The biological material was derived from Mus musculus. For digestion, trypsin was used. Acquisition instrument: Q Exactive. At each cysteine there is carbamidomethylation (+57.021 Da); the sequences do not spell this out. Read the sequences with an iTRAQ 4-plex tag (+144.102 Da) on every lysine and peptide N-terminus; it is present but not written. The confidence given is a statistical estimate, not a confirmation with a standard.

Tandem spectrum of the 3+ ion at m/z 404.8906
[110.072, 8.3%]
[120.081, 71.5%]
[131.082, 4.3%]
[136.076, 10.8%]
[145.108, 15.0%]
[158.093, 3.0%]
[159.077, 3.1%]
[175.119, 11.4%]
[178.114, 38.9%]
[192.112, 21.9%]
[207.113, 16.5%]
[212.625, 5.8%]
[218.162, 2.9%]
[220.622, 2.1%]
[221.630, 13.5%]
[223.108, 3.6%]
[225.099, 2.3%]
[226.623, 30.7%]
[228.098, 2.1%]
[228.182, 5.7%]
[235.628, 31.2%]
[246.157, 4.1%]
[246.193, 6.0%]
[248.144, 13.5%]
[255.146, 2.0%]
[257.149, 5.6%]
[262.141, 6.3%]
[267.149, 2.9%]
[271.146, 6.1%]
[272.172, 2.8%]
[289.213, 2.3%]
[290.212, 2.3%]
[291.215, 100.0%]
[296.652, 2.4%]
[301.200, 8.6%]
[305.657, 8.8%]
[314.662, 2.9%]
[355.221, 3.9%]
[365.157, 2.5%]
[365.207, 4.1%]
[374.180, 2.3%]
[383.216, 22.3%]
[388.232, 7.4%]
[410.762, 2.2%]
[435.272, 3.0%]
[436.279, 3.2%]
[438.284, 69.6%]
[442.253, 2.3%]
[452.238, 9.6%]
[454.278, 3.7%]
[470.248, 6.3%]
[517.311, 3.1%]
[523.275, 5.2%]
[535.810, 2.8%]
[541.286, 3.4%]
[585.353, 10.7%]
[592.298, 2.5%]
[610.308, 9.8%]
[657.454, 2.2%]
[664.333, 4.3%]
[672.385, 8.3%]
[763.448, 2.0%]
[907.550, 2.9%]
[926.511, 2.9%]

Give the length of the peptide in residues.
A total of 8 residues.

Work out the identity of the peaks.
{"110.072": "immonium H", "120.081": "immonium F", "131.082": "int(SA-CO)", "145.108": "tag ion", "159.077": "int(SA)", "192.112": "b2^2+", "218.162": "a1", "225.099": "int(HS)", "226.623": "b3-H2O^2+", "235.628": "b3^2+", "246.157": "b1", "262.141": "b4-H2O^2+", "271.146": "b4^2+", "291.215": "y1", "305.657": "b5-H2O^2+", "314.662": "b5^2+", "355.221": "a2", "365.207": "b2-H2O", "383.216": "b2", "438.284": "y2", "442.253": "a3", "452.238": "b3-H2O", "470.248": "b3", "523.275": "b4-H2O", "541.286": "b4", "585.353": "y3", "610.308": "b5-H2O", "672.385": "y4"}

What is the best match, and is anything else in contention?
THSASFFK
Reliability: very high
Not ruled out: nothing close

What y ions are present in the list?
y1, y2, y3 and y4.